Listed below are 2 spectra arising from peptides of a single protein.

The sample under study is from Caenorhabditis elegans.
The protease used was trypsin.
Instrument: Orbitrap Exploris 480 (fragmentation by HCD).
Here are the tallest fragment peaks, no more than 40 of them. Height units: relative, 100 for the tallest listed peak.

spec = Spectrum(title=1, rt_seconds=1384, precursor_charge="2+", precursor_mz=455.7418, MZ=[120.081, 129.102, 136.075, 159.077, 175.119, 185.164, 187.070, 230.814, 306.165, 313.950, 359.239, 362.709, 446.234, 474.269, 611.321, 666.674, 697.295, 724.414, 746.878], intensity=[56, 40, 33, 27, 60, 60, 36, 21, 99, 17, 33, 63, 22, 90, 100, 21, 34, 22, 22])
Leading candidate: DALHDALR (confident)
Ions assigned: 175.119 y1, 359.239 y3, 474.269 y4, 611.321 y5, 306.165 y5 2+, 724.414 y6, 362.709 y6 2+, 187.070 b2, 159.077 a2

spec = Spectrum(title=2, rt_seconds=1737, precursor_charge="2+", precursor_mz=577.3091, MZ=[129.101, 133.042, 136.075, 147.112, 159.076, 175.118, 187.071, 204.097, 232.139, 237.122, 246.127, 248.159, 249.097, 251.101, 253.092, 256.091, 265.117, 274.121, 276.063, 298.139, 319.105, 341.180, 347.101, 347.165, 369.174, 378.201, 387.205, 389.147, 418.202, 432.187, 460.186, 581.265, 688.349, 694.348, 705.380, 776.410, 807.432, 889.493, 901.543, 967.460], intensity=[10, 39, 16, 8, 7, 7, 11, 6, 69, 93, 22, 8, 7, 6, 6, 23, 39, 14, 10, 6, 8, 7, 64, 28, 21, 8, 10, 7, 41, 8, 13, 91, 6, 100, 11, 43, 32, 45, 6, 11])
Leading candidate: TYLAQSLETK (confident)
Ions assigned: 147.112 y1, 248.159 y2, 705.380 y6, 776.410 y7, 889.493 y8, 265.117 b2, 378.201 b3, 129.101 y1-H2O, 688.349 y6-NH3, 237.122 a2, 136.075 immonium Y

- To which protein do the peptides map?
  Membrane-associated protein gex-3 (gex-3, P55163).

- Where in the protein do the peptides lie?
  TYLAQSLETK (707-716), DALHDALR (932-939).

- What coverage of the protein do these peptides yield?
  They cover 2% of the protein, 18 of its 1141 residues.